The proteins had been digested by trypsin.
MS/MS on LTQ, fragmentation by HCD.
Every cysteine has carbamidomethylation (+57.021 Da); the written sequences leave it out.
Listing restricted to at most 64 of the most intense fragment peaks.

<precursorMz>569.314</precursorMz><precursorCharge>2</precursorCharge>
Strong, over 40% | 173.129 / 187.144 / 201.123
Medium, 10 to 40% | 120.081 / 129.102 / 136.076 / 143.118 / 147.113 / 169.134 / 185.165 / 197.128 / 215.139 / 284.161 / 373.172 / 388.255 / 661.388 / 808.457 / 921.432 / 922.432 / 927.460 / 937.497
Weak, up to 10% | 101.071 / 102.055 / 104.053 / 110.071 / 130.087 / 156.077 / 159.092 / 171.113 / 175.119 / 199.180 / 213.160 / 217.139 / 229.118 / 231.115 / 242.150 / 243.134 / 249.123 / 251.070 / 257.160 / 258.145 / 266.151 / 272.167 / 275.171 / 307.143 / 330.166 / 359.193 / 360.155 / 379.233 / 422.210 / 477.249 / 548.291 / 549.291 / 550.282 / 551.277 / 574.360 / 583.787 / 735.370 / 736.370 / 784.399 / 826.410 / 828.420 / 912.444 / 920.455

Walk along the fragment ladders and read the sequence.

The precursor sits at m/z 569.314 with charge 2+, so the neutral mass is 1136.613 Da.

Reading from the C-terminal end, the y series starts at water plus a proton (19.018):
y1 147.113: +128.095 = K
y2 275.171: +128.058 = Q
y3 388.255: +113.084 = L/I
y5 574.360: +186.105 = a gap that may be S + V (this step gives no order)
y6 661.388: +87.028 = S
y7 808.457: +147.069 = F
y8 937.497: +129.040 = E
What remains between the final y ion and the whole peptide (MH+)? 200.12 = a gap that may be L/I + S, or T + V (this step gives no order)

The b ladder begins at 1.007 (a proton) and is read from the N-terminus:
b2 201.123: +200.116 = a gap that may be L/I + S, or T + V (this step gives no order)
b3 330.166: +129.043 = E

So far the sequence reads (200.116 Da)EFS(186.105 Da)LQK, with masses in place of the unread parts. Read L as L or I.

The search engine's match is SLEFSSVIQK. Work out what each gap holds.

Gap 200.116 -> SL (200.116)
Gap 186.105 -> SV (186.100)
Its calculated mass is 1136.608 Da, and the precursor gives 1136.613.

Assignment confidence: 99%
Peak assignments: y1 (147.113) | y2 (275.171) | y3 (388.255) | y5 (574.360) | y6 (661.388) | y7 (808.457) | y8 (937.497) | b2 (201.123) | b3 (330.166) | y1-H2O (129.102) | y1-NH3 (130.087) | y2-H2O (257.160) | y2-NH3 (258.145) | a2 (173.129) | imm. Q (101.071) | imm. E (102.055) | imm. F (120.081)